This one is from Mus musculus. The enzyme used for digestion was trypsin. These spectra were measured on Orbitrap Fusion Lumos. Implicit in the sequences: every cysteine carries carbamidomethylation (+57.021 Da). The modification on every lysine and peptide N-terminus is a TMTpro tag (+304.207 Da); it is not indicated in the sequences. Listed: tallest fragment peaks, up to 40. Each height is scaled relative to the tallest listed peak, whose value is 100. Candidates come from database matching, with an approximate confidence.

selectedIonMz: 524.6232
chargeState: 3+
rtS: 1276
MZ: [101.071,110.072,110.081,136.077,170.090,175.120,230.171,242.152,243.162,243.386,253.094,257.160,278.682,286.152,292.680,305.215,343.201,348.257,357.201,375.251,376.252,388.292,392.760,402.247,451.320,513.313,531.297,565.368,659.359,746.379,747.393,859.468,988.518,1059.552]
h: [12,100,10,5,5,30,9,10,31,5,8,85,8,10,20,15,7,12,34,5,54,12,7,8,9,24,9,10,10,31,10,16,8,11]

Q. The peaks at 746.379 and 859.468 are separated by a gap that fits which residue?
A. The separation is 113.089, consistent with leucine or isoleucine (L/I) at residue mass 113.084.

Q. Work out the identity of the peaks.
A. 175.120 y1 | 402.247 y3 | 531.297 y4 | 659.359 y5 | 746.379 y6 | 859.468 y7 | 988.518 y8 | 1059.552 y9 | 376.252 b1 | 513.313 b2 | 257.160 b2++ | 292.680 b3++ | 357.201 b4++ | 286.152 y2-NH3 | 348.257 a1 | 101.071 Q immonium | 110.072 H immonium | 305.215 intact tag

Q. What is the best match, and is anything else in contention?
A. AHAELSQEVQR
Certainty: 0.99
Not ruled out: none

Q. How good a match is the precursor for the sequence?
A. The deviation from the calculated m/z of 524.6202 is +5.7 ppm.

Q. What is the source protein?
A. N-acetylglucosamine-1-phosphotransferase subunit gamma (Gnptg, Q6S5C2), residues 248 to 258 (not unique: other genes encoding it, 1).

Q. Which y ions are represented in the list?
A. y1, y3, y4, y5, y6, y7, y8 and y9.